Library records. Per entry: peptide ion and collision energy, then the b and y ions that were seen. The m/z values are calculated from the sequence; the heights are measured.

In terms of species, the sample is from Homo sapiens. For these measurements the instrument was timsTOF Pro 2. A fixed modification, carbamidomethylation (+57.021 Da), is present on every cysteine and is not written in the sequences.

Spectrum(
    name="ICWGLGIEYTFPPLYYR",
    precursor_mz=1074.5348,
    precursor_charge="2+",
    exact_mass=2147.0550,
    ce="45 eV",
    mz=[274.122, 338.182, 460.201, 501.246, 517.223, 614.330, 630.307, 687.328, 711.382, 800.412, 808.435, 929.455, 955.504, 1056.551, 1219.615, 1340.634, 1348.657, 1461.741, 1518.763],
    intensity=[3579, 8530, 4404, 2661, 6606, 5322, 7065, 2202, 4678, 5044, 10000, 4036, 4495, 1009, 917, 917, 3579, 2477, 4221],
    annotation=["b2", "y2", "b3", "y3", "b4", "y4", "b5", "b6", "y5", "b7", "y6", "b8", "y7", "y8", "y9", "b11", "y10", "y11", "y12"]
)

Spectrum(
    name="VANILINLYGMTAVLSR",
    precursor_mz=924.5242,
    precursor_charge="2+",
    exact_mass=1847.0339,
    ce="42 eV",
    mz=[285.156, 375.235, 398.240, 474.303, 511.324, 545.341, 624.408, 646.388, 738.451, 777.429, 834.450, 851.535, 997.514, 1014.598, 1071.620, 1110.598, 1224.641, 1303.708, 1337.725, 1450.809],
    intensity=[7734, 6719, 10000, 3672, 3594, 3750, 7266, 4609, 2344, 2109, 4219, 3828, 3438, 2031, 1719, 5078, 5703, 2344, 4922, 781],
    annotation=["b3", "y3", "b4", "y4", "b5", "y5", "b6", "y6", "b7", "y7", "y8", "b8", "y9", "b9", "b10", "y10", "y11", "b12", "y12", "y13"]
)

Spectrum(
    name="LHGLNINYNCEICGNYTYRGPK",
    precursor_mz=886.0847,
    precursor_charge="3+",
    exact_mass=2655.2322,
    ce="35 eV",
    mz=[251.150, 308.172, 421.256, 457.288, 535.299, 608.282, 648.383, 721.399, 762.426, 809.361, 866.383, 884.462, 886.896, 947.914, 1004.936, 1039.532, 1055.527, 1118.499, 1175.041, 1203.552, 1207.044, 1215.557],
    intensity=[5327, 1196, 3152, 5107, 3262, 2174, 2283, 1414, 6846, 3586, 4131, 2610, 10000, 1087, 6411, 4890, 1196, 5762, 1196, 6304, 2500, 1305],
    annotation=["b2", "b3", "b4", "y4", "b5", "y10^2", "b6", "y6", "b7", "y13^2", "y14^2", "y7", "b15^2", "y15^2", "y16^2", "b9", "y9", "y18^2", "y19^2", "y20^2", "b20^2", "y10"]
)